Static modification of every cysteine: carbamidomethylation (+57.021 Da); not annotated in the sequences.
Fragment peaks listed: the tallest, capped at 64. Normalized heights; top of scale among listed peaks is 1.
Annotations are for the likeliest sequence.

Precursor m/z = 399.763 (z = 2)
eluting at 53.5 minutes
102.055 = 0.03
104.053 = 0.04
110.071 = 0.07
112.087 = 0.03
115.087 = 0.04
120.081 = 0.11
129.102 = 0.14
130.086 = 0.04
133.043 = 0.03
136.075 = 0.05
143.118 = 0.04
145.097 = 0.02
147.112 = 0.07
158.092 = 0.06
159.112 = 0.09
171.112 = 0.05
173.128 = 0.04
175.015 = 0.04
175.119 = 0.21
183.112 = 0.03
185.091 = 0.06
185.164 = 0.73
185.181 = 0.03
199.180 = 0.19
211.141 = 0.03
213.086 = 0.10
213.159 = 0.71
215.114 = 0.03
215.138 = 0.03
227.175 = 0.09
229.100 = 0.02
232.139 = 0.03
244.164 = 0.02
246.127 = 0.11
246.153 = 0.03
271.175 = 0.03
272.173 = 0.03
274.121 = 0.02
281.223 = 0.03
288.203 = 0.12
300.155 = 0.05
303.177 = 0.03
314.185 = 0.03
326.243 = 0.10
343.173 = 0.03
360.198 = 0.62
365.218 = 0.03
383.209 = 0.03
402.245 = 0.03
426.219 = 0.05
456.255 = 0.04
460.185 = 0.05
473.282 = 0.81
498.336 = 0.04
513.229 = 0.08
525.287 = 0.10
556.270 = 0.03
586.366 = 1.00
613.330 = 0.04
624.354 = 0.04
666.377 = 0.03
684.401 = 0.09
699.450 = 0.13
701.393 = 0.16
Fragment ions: 586.366 y6 | 473.282 y5 | 185.164 a2 | 213.159 b2 | 360.198 y4 | 175.119 y1 | 199.180 int(LI-CO) | 699.450 y7 | 326.243 b3 | 227.175 int(LI) | 158.092 y1-NH3 | 171.112 int(LG) | 143.118 int(LG-CO) | 456.255 y5-NH3 | 343.173 y4-NH3 | 215.114 y2-NH3 | 112.087 imm R-NH3 | 303.177 y3 | 232.139 y2
Interpretation: VLILGAGR
Match probability: 99%
Lower-ranked matches: none
Modifications: none | Cleavages seen: 7 of 7 | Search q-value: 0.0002 | Protein match: Uncharacterized protein (AXG93_3524s1170, A0A176WU26) | Residues: 634-641

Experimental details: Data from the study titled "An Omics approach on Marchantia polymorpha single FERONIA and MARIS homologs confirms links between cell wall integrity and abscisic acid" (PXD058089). Taxon: Marchantia polymorpha. Experimental condition: run type: fraction series; material: thallus with rhizoids; pooled conditions: Tak-1, Tak-2, Mpfer-1, Mpmri-1; extract: strong cation exchange fractionation; fraction: SCX fraction 8. Digestion protease: trypsin. The fragmentation method was HCD, and the measurements were made on Q Exactive Plus.